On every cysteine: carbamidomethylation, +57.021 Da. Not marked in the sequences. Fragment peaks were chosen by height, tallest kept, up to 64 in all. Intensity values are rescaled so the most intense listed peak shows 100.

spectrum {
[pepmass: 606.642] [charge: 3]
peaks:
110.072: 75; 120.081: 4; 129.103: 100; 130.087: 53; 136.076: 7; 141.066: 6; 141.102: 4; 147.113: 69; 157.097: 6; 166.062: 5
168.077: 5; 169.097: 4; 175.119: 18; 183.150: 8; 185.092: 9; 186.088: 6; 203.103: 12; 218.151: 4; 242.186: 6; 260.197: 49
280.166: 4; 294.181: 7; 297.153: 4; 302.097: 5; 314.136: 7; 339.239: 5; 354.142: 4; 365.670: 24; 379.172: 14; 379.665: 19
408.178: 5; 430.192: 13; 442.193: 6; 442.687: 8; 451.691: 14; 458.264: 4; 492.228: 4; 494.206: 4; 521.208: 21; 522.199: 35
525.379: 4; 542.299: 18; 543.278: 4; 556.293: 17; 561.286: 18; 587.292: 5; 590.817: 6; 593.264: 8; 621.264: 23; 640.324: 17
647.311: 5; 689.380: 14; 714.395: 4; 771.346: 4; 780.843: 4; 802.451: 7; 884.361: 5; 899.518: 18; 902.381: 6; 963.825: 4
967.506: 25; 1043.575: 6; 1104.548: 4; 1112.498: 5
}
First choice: QGTHDVHGSPLKADDIK (almost certain, 99%)
Modifications: none; Elemental formula: C77H124N24O27; Matched intensity: 69%; Backbone bonds with an ion: 8 of 16; Source protein: Transketolase (NCU01328, F5HDV2); Position in protein: 259-275; Organism: Neurospora crassa; Precursor neutral mass: 1816.904 Da; Residues the ladder does not order: Q1-G2, T3-V6, G8-S9, P10-L11, A13-D15
What each peak is:
mz,ion
110.07,immonium H
129.10,y1-H2O+
130.09,y1-NH3+
147.11,y1+
157.10,int(SP-CO)
168.08,b2-H2O+
185.09,int(SP)
186.09,b2+
242.19,y2-H2O+
260.20,y2+
302.10,int(ADD)
339.24,int(PLK)
354.14,int(THD)
379.17,b7-H2O++
379.67,b7-NH3++
408.18,b8-NH3++
430.19,int(KADD)
451.69,b9-NH3++
521.21,b5-H2O+
522.20,b5-NH3+
543.28,y5-H2O+
561.29,y5+
590.82,y11++
621.26,b6-NH3+
689.38,y6+
771.35,b15-NH3++
899.52,y8+
902.38,b9-NH3+
1043.58,y10+
1112.50,b11-NH3+

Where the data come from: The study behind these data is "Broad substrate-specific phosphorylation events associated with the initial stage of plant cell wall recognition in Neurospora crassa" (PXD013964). Sampled organism(s): Neurospora crassa. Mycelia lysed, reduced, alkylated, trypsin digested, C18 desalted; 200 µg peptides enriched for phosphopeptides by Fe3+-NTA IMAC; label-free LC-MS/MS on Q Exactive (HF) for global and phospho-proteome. The sample: strain: FGSC 2489; genotype: wild type; medium: Vogel's salts, pre-grown on 2% sucrose; treatment: D-galacturonic acid + L-rhamnose; dose: 1 mM each; time: 2 minute. Enzymatic digestion was performed using trypsin.